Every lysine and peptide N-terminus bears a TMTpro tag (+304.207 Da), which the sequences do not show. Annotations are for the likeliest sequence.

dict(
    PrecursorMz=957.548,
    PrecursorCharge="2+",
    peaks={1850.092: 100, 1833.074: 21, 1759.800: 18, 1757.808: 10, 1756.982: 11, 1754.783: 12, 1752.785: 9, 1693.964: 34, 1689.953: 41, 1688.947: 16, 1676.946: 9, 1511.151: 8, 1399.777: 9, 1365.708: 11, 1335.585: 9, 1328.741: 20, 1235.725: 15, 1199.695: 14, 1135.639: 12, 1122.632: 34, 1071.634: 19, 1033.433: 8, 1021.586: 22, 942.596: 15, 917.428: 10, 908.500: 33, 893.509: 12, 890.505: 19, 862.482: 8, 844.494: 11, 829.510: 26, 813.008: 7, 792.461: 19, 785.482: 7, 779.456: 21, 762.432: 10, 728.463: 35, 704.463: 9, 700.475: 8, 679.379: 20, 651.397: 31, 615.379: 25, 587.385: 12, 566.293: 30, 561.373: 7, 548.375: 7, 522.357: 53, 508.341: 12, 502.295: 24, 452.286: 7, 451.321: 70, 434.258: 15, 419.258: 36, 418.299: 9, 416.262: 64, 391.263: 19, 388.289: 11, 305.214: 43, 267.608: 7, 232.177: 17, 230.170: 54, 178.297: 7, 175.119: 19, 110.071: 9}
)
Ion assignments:
  451.321 y1
  522.357 y2
  651.397 y3
  779.456 y4
  908.500 y5
  1021.586 y6
  1122.632 y7
  1235.725 y8
  419.258 b1
  566.293 b2
  679.379 b3
  792.461 b4
  893.509 b5
  1135.639 b7
  762.432 y4-NH3
  502.295 y6-H2O(2+)
  615.379 b3-CH4SO
  728.463 b4-CH4SO
  829.510 b5-CH4SO
  942.596 b6-CH4SO
  1071.634 b7-CH4SO
  1199.695 b8-CH4SO
  1328.741 b9-CH4SO
  1399.777 b10-CH4SO
  391.263 a1
  305.214 cleaved tag
Best hit: NM(ox)LLTLEQEAK, probability 0.99
Monoisotopic mass: 1913.0789 Da | Bond coverage: 10 of 10 | Protein match: Large ribosomal subunit protein uL29m (Mrpl47, Q8K2Y7) | Position in protein: 112-122 | Observed mass: 1913.081 Da

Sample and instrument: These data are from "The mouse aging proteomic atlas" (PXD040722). The sample comes from Mus musculus. Sample conditions: strain: C57BL/6J; genotype: wild type; mixed in run: ages 6, 15, 24 and 30 months. Enzyme: trypsin. Measured on Orbitrap Fusion Lumos.